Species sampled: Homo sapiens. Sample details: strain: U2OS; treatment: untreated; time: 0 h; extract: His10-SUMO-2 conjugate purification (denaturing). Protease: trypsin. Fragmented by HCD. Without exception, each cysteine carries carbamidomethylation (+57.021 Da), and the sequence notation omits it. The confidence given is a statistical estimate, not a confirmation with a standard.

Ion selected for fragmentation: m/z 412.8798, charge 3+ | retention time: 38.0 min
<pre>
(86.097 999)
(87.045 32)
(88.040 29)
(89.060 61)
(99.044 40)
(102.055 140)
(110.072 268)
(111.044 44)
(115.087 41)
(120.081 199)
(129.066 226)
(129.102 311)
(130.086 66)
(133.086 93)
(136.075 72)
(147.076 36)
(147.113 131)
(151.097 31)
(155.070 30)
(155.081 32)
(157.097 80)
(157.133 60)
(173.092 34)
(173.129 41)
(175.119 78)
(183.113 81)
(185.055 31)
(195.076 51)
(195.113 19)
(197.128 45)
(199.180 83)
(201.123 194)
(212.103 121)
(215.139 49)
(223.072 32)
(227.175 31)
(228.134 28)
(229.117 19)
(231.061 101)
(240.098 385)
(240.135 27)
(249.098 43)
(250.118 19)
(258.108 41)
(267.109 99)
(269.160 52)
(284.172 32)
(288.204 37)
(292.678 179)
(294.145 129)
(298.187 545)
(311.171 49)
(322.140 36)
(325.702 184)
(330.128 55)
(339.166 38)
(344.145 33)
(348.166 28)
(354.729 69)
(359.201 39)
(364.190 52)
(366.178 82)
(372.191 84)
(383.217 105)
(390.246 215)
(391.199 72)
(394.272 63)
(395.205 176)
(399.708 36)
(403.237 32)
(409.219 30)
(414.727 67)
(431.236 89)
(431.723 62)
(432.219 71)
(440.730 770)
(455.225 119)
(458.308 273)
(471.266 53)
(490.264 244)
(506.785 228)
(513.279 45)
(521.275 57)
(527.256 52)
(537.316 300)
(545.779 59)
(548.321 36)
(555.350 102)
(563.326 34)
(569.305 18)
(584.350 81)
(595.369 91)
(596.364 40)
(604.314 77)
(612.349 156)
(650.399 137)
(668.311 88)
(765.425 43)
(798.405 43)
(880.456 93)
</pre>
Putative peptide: EQVN[Deamidated]DLFSRK
Match confidence: 99%
Modified residues: deamidation on N4
Formula: C53H85N15O19
Intensity explained: 48%
Cleavages seen: 7 of 9
Neutral mass: 1235.618 Da
Order taken from the database: E1-Q2, S8-R9
Fragment assignments: 147.11 [y1] | 390.25 [y3] | 537.32 [y4] | 269.16 [y4^2+] | 650.40 [y5] | 325.70 [y5^2+] | 765.43 [y6] | 383.22 [y6^2+] | 880.46 [y7] | 440.73 [y7^2+] | 490.26 [y8^2+] | 258.11 [b2] | 129.10 [y1-18] | 130.09 [y1-17] | 431.72 [y7-18^2+] | 432.22 [y7-17^2+] | 545.78 [y9-17^2+] | 240.10 [b2-18] | 339.17 [b3-18] | 102.06 [a1] | 201.12 [internal-DL-28] | 228.13 [internal-QV] | 229.12 [internal-DL] | 231.06 [internal-N[Deamidated]D] | 330.13 [internal-VN[Deamidated]D] | 344.15 [internal-N[Deamidated]DL] | 86.10 [immonium L/I] | 88.04 [immonium D] | 120.08 [immonium F]